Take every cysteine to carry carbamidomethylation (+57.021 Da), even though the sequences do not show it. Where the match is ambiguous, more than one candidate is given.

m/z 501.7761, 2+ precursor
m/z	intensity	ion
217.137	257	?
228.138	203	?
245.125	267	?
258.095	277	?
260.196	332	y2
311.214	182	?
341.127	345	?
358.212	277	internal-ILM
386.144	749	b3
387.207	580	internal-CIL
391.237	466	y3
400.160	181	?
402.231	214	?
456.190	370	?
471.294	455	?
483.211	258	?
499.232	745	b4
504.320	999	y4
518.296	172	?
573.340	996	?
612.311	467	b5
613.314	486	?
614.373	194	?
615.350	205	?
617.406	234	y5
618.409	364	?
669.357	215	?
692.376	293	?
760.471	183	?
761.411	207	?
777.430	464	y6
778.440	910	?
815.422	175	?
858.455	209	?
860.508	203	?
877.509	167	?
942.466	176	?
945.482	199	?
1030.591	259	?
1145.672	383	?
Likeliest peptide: [+26.0157]-QACILMIK (strong)
Mods: an acetaldehyde adduct on the N-terminus
Monoisotopic mass: 1001.5402 Da
Matched intensity: 37%
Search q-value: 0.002
From protein: Myosin-11 (Myh11, O08638)
Taxon: Mus musculus
Measured neutral mass: 1001.538 Da
Residues whose order the peaks leave open: Q1-A2, I7-K8

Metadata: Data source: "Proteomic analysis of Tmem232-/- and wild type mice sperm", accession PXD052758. organism=Mus musculus. The study asks how loss of the transmembrane protein TMEM232 causes immotile, malformed sperm and male infertility in mice. Sperm from caudal epididymides of three Tmem232 knockout and three wild-type adult mice were compared by TMT-labelled quantitative proteomics. The enzyme used for digestion was trypsin. Mass spectrometer: timsTOF Pro. Processing: isotope clusters collapsed and converted to charge 1; other peaks left as measured.